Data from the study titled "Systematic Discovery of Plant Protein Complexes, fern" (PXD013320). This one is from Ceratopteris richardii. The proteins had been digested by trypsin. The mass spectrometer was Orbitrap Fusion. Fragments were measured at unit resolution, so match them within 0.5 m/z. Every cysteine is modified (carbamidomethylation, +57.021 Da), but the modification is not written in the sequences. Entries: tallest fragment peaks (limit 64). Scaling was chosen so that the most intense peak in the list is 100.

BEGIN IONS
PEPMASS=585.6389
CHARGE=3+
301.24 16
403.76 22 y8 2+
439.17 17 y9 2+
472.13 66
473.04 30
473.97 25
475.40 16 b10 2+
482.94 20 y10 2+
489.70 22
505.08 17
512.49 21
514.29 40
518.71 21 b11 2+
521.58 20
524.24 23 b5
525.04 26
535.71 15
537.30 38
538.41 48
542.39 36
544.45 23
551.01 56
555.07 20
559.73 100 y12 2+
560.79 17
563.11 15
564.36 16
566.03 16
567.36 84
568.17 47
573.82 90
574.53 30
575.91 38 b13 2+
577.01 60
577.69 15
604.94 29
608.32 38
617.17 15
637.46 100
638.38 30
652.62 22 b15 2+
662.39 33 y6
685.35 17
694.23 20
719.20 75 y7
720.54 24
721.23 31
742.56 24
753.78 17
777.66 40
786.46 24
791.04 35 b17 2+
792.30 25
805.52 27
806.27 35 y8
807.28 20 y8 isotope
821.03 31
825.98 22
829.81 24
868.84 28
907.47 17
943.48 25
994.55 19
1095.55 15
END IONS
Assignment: HGVMVIPGSASGGPGYIR, probability 0.99
Chemical formula: C77H123N23O22S
Precursor mass error: +0.9 ppm
Share of listed intensity explained: 24%
Bonds covered: 10 of 17
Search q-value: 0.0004
From protein: Aminotransferase class I/classII large domain-containing protein (KP509_22G058700, A0A8T2S8H6)
Residues: 230-247
Taxon: Ceratopteris richardii
Order taken from the database: H1-V5, P7-G8, P14-G15, Y16-I17